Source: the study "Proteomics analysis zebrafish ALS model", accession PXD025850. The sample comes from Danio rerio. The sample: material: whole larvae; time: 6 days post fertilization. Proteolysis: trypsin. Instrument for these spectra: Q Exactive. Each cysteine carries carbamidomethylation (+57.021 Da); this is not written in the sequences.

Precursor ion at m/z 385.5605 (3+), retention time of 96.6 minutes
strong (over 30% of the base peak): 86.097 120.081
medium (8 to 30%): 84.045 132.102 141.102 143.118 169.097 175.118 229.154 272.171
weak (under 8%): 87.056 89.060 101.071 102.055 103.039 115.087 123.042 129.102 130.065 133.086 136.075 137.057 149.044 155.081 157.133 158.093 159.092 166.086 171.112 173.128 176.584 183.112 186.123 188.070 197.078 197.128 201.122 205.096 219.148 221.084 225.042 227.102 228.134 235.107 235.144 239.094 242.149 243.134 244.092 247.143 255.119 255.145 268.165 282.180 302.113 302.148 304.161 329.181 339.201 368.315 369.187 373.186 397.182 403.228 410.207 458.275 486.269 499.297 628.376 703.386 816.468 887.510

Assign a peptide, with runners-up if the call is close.
GLPALGFINPR
Confidence: 99%
Also possible: none close

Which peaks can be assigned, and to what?
  86.097 immonium L/I
  87.056 immonium N
  120.081 immonium F
  141.102 PA-CO internal
  143.118 a2+
  158.093 y1-NH3+
  169.097 PA internal
  171.112 b2+
  175.118 y1+
  205.096 GF internal
  228.134 IN internal
  242.149 ALG internal
  255.145 y2-NH3+
  268.165 b3+
  272.171 y2+
  282.180 LPA internal
  339.201 b4+
  369.187 y3-NH3+
  486.269 PALGF internal
  499.297 y4+
  703.386 y6+
  816.468 y7+
  887.510 y8+

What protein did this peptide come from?
Tripeptidyl-peptidase 1 (tpp1, F8W2M8), residues 491 to 501.

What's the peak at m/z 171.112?
That peak, m/z 171.112, is b2+: the first 2 residues (GL), charge 1+.